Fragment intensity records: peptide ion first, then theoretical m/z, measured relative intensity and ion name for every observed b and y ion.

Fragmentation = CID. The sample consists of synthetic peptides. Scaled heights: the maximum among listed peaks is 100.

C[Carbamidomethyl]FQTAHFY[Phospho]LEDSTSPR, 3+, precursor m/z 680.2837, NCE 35
- 230.629 / 1 y4 2+
- 272.172 / 4 y2
- 274.145 / 2 y5 2+
- 308.106 / 5 b2
- 331.659 / 2 y6 2+
- 359.204 / 12 y3
- 373.158 / 4 b6 2+
- 396.180 / 3 y7 2+
- 436.165 / 7 b3
- 446.692 / 4 b7 2+
- 452.722 / 7 y8 2+
- 460.251 / 11 y4
- 537.213 / 10 b4
- 547.283 / 23 y5
- 568.207 / 20 b8 2+
- 574.237 / 8 y9 2+
- 608.250 / 11 b5
- 624.749 / 16 b9 2+
- 647.771 / 41 y10 2+
- 662.310 / 100 y6
- 689.270 / 6 b10 2+
- 716.301 / 10 y11 2+
- 745.309 / 7 b6
- 746.784 / 22 b11 2+
- 751.819 / 5 y12 2+
- 790.300 / 11 b12 2+
- 791.353 / 23 y7
- 802.343 / 27 y13 2+
- 840.824 / 19 b13 2+
- 866.372 / 10 y14 2+
- 884.340 / 4 b14 2+
- 892.377 / 9 b7
- 904.437 / 32 y8
- 932.866 / 5 b15 2+
- 939.907 / 4 y15 2+
- 1135.407 / 3 b8
- 1147.467 / 2 y9
- 1248.491 / 2 b9

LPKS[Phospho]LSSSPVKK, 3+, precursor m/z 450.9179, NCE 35
- 147.113 / 4 y1
- 211.144 / 5 b2
- 236.168 / 8 y4 2+
- 253.622 / 1 b4 2+
- 275.208 / 4 y2
- 279.684 / 3 y5 2+
- 310.164 / 2 b5 2+
- 323.200 / 7 y6 2+
- 339.239 / 4 b3
- 353.680 / 6 b6 2+
- 366.716 / 6 y7 2+
- 374.276 / 11 y3
- 397.196 / 3 b7 2+
- 423.258 / 100 y8 2+
- 440.712 / 7 b8 2+
- 471.329 / 24 y4
- 489.239 / 3 b9 2+
- 506.237 / 2 b4
- 506.757 / 2 y9 2+
- 538.773 / 2 b10 2+
- 558.361 / 8 y5
- 570.805 / 50 y10 2+
- 602.820 / 7 b11 2+
- 619.321 / 52 b5
- 645.393 / 8 y6
- 706.354 / 2 b6
- 732.425 / 3 y7
- 793.386 / 2 b7
- 845.509 / 1 y8
- 880.418 / 2 b8

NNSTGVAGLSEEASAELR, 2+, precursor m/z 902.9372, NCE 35
- 288.203 / 6 y2
- 417.246 / 10 y3
- 488.283 / 9 y4
- 573.263 / 6 b6
- 575.315 / 23 y5
- 644.300 / 6 b7
- 646.352 / 20 y6
- 666.344 / 2 y13 2+
- 701.321 / 2 b8
- 745.378 / 7 y15 2+
- 775.394 / 19 y7
- 788.894 / 12 y16 2+
- 814.405 / 14 b9
- 845.916 / 3 y17 2+
- 991.469 / 91 y9
- 1030.480 / 4 b11
- 1104.553 / 19 y10
- 1159.523 / 7 b12
- 1161.575 / 98 y11
- 1230.560 / 10 b13
- 1232.612 / 100 y12
- 1317.592 / 6 b14
- 1331.680 / 9 y13
- 1388.629 / 33 b15
- 1489.749 / 14 y15
- 1517.671 / 6 b16
- 1576.781 / 5 y16
- 1630.755 / 5 b17

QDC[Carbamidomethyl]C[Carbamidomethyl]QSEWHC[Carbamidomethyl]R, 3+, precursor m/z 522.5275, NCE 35
- 244.093 / 4 b2
- 329.648 / 22 y4 2+
- 335.150 / 9 y2
- 394.169 / 13 y5 2+
- 404.123 / 9 b3
- 437.685 / 100 y6 2+
- 472.209 / 9 y3
- 501.714 / 39 y7 2+
- 564.154 / 13 b4
- 581.729 / 74 y8 2+
- 658.288 / 4 y4
- 661.745 / 35 y9 2+
- 719.258 / 9 y10 2+

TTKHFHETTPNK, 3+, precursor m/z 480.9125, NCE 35
- 147.113 / 2 y1
- 203.103 / 5 b2
- 230.132 / 2 y4 2+
- 331.198 / 3 b3
- 358.208 / 10 y3
- 376.696 / 18 b6 2+
- 413.706 / 19 y7 2+
- 441.217 / 17 b7 2+
- 459.256 / 3 y4
- 468.257 / 2 b4
- 487.241 / 2 y8 2+
- 491.741 / 2 b8 2+
- 542.265 / 14 b9 2+
- 555.770 / 40 y9 2+
- 560.304 / 15 y5
- 590.791 / 2 b10 2+
- 615.325 / 4 b5
- 619.817 / 100 y10 2+
- 647.812 / 24 b11 2+
- 670.341 / 7 y11 2+
- 689.346 / 19 y6
- 752.384 / 2 b6
- 826.405 / 3 y7
- 881.426 / 1 b7
- 973.474 / 2 y8
- 1083.522 / 1 b9
- 1110.533 / 2 y9

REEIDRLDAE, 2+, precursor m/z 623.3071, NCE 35
- 286.151 / 1 b2
- 400.206 / 5 b6 2+
- 415.194 / 4 b3
- 456.749 / 3 b7 2+
- 514.262 / 100 b8 2+
- 528.278 / 3 b4
- 545.257 / 1 y9 2+
- 549.781 / 9 b9 2+
- 603.310 / 17 y5
- 643.305 / 17 b5
- 718.337 / 1 y6
- 831.421 / 6 y7
- 960.463 / 3 y8
- 1089.506 / 3 y9

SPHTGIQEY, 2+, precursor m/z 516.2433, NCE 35
- 182.081 / 43 y1
- 311.124 / 22 y2
- 322.151 / 7 b3
- 361.185 / 7 b7 2+
- 423.199 / 3 b4
- 425.706 / 76 b8 2+
- 439.182 / 18 y3
- 472.727 / 1 y8 2+
- 480.220 / 2 b5
- 552.266 / 2 y4
- 593.304 / 36 b6
- 609.288 / 1 y5
- 710.336 / 7 y6
- 721.363 / 95 b7
- 847.394 / 2 y7
- 850.405 / 100 b8

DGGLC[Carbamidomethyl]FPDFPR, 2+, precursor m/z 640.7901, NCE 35
- 230.077 / 16 b3
- 272.172 / 26 y2
- 316.164 / 2 y5 2+
- 343.161 / 22 b4
- 389.698 / 2 y6 2+
- 419.240 / 13 y3
- 469.713 / 7 y7 2+
- 503.192 / 27 b5
- 526.255 / 12 y8 2+
- 534.267 / 5 y4
- 554.766 / 9 y9 2+
- 583.277 / 4 y10 2+
- 631.320 / 100 y5
- 650.260 / 15 b6
- 747.313 / 2 b7
- 778.388 / 67 y6
- 862.340 / 5 b8
- 938.419 / 72 y7
- 1009.408 / 17 b9
- 1051.503 / 1 y8

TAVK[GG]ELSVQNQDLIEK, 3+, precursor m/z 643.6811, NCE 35
- 272.160 / 3 b3
- 276.155 / 4 y2
- 389.239 / 4 y3
- 430.230 / 2 y7 2+
- 471.766 / 3 b8 2+
- 494.259 / 9 y8 2+
- 502.324 / 2 y4
- 514.298 / 4 b4
- 535.796 / 4 b9 2+
- 543.793 / 16 y9 2+
- 587.309 / 15 y10 2+
- 592.817 / 2 b10 2+
- 617.350 / 7 y5
- 656.846 / 2 b11 2+
- 708.372 / 4 y12 2+
- 714.360 / 2 b12 2+
- 745.409 / 5 y6
- 756.425 / 10 b6
- 770.902 / 3 b13 2+
- 827.444 / 2 b14 2+
- 829.441 / 18 y13 2+
- 843.457 / 8 b7
- 859.452 / 16 y7
- 878.976 / 100 y14 2+
- 891.965 / 1 b15 2+
- 914.494 / 1 y15 2+
- 942.525 / 6 b8
- 987.511 / 9 y8
- 1070.584 / 2 b9

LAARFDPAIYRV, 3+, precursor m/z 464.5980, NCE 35
- 185.128 / 12 b2
- 219.129 / 1 y3 2+
- 274.187 / 5 y2
- 275.671 / 21 y4 2+
- 337.685 / 33 b6 2+
- 359.716 / 75 y6 2+
- 386.211 / 32 b7 2+
- 412.267 / 5 b4
- 417.229 / 4 y7 2+
- 421.730 / 99 b8 2+
- 437.251 / 90 y3
- 478.272 / 34 b9 2+
- 490.764 / 11 y8 2+
- 550.335 / 100 y4
- 559.335 / 5 b5
- 568.814 / 2 y9 2+
- 604.333 / 74 y10 2+
- 621.372 / 14 y5
- 637.854 / 9 b11 2+
- 639.851 / 23 y11 2+
- 674.362 / 32 b6
- 718.425 / 23 y6
- 771.415 / 6 b7
- 842.452 / 35 b8

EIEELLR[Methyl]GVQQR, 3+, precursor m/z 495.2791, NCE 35
- 175.119 / 2 y1
- 216.122 / 3 y3 2+
- 243.134 / 3 b2
- 265.656 / 2 y4 2+
- 294.167 / 5 y5 2+
- 303.178 / 8 y2
- 372.177 / 3 b3
- 379.225 / 66 y6 2+
- 431.236 / 100 y3
- 435.767 / 98 y7 2+
- 449.256 / 7 b7 2+
- 477.766 / 6 b8 2+
- 527.301 / 5 b9 2+
- 530.305 / 5 y4
- 556.830 / 81 y9 2+
- 587.326 / 52 y5
- 591.330 / 2 b10 2+
- 614.303 / 2 b5
- 621.352 / 40 y10 2+
- 655.359 / 1 b11 2+
- 677.894 / 1 y11 2+

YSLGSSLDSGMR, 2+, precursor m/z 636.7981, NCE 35
- 251.103 / 10 b2
- 306.159 / 2 y2
- 363.181 / 7 y3
- 364.187 / 2 b3
- 421.208 / 7 b4
- 426.698 / 3 y8 2+
- 450.213 / 27 y4
- 508.240 / 6 b5
- 511.750 / 70 y10 2+
- 555.266 / 9 y11 2+
- 565.240 / 40 y5
- 595.272 / 3 b6
- 678.324 / 29 y6
- 708.356 / 5 b7
- 765.356 / 55 y7
- 823.383 / 13 b8
- 852.388 / 43 y8
- 909.409 / 100 y9
- 910.415 / 30 b9
- 1022.494 / 38 y10
- 1098.477 / 2 b11
- 1109.526 / 8 y11